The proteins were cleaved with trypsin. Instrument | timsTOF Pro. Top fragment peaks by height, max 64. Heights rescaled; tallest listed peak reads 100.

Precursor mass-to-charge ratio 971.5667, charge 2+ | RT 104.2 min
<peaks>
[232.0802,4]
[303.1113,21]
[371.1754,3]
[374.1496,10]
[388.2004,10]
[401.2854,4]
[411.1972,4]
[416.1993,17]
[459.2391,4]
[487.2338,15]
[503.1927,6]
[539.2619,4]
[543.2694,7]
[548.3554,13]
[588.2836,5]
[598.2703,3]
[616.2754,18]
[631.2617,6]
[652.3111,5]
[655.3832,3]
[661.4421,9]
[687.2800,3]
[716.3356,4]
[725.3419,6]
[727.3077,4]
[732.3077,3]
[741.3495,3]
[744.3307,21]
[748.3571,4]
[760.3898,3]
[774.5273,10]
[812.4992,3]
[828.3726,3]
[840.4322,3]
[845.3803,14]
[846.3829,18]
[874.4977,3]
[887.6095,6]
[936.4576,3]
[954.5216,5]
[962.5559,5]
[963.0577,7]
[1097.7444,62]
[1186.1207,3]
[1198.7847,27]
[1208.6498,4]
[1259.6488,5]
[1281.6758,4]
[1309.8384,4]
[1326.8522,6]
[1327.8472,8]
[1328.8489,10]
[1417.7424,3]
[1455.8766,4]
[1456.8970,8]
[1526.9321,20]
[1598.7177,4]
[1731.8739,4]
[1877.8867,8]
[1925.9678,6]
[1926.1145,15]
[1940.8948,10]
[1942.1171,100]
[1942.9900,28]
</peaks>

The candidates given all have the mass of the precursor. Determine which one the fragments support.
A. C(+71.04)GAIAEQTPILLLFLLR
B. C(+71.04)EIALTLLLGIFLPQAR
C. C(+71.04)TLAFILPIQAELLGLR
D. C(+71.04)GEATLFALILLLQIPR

Which one? A, C(+71.04)GAIAEQTPILLLFLLR. For the b and y ions, the match counts are 17 for A, 0 for B, 0 for C and 0 for D.

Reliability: confident, 99%
Assigned peaks: b3 = 303.1113; a4 = 388.2004; y3 = 401.2854; b4 = 416.1993; a5 = 459.2391; b5 = 487.2338; y4 = 548.3554; a6 = 588.2836; b6-H2O = 598.2703; b6 = 616.2754; y5 = 661.4421; a7 = 716.3356; b7-NH3 = 727.3077; b7 = 744.3307; y6 = 774.5273; b8 = 845.3803; y7 = 887.6095; precursor-H2O++ = 962.5559; precursor-NH3++ = 963.0577; y9 = 1097.7444; y10 = 1198.7847; b12 = 1281.6758; y11-NH3 = 1309.8384; y11 = 1326.8522; y11 iso1 = 1327.8472; y11 iso2 = 1328.8489; y12 = 1455.8766; y13 = 1526.9321; precursor = 1942.1171